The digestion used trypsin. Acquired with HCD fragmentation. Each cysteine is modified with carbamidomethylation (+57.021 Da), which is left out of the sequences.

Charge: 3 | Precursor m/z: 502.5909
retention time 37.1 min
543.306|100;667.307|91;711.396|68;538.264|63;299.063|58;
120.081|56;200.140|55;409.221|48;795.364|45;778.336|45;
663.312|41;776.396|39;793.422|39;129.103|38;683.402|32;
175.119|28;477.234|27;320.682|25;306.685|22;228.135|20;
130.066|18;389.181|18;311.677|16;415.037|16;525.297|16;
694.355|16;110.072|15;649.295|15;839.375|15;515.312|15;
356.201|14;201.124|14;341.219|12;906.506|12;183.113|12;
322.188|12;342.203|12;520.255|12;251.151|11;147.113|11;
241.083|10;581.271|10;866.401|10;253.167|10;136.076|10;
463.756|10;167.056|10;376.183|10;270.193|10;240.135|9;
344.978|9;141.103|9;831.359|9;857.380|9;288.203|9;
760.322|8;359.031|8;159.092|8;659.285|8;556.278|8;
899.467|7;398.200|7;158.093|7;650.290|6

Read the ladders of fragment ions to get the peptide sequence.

Precursor m/z 502.5909 at 3+ works out to 1504.751 Da neutral mass.

Series: y; read from: C-terminus; start: water plus a proton (19.018):
y1 175.119: +156.101 = R
y2 322.188: +147.069 = F
y3 409.221: +87.033 = S
y4 538.264: +129.043 = E
y5 667.307: +129.043 = E
y6 795.364: +128.057 = Q
y7 866.401: +71.037 = A
From: last y ion; to: whole peptide (MH+); difference: 639.36 = an open gap

The b-ion series, read from the N-terminus, with a start of 1.007 (one proton):
b2 270.193: +269.186 = a mass that would fit L/I + R
b4 543.306: +273.113 = a mass that would fit C(+57.02) + L/I, or S + W
b6 711.396: +168.090 = a mass that would fit A + P

Given the precursor mass, the b ion at 543.306 and the y ion at 866.401 break bonds that are 97.06 apart: P

Combined: (269.186 Da)(273.113 Da)PAQEESFR. These steps give only the mass of each gap.

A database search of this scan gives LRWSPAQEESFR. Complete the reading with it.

269.186 = LR (calculated 269.185)
273.113 = WS (calculated 273.111)
The whole peptide comes to 1504.742 Da, against 1504.751 measured.

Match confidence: 0.99
Fragment matches:
  543.306 b4
  667.307 y5
  711.396 b6
  538.264 y4
  120.081 immonium F
  409.221 y3
  795.364 y6
  778.336 y6-NH3
  683.402 a6
  175.119 y1
  320.682 b5 2+
  389.181 y6-H2O 2+
  311.677 b5-H2O 2+
  525.297 b4-H2O
  649.295 y5-H2O
  515.312 a4
  356.201 b6 2+
  322.188 y2
  520.255 y4-H2O
  866.401 y7
  253.167 b2-NH3
  270.193 b2
  159.092 immonium W
  158.093 y1-NH3